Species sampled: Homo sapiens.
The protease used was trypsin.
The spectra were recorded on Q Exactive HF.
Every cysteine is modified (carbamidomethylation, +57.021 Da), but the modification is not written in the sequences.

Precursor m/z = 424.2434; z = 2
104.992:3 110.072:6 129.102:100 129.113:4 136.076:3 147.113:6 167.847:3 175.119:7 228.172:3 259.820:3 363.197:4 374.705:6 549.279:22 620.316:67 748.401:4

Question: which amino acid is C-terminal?
Arginine, symbol R.

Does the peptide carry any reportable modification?
No modification to report.

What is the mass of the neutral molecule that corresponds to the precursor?
Neutral mass = 2 × (m/z − 1.00728) = 846.472 Da.

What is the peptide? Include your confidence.
1. VKAWTSR, secure

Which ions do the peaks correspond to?
175.119 is y1, 363.197 is y3, 549.279 is y4, 620.316 is y5, 748.401 is y6, 374.705 is y6^2, 228.172 is b2, 129.113 is R immonium

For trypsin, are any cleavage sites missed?
1 left uncut: after K2.

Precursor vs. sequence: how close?
The deviation from the calculated m/z of 424.2429 is +1.3 ppm.

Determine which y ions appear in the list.
y1, y3, y4, y5 and y6.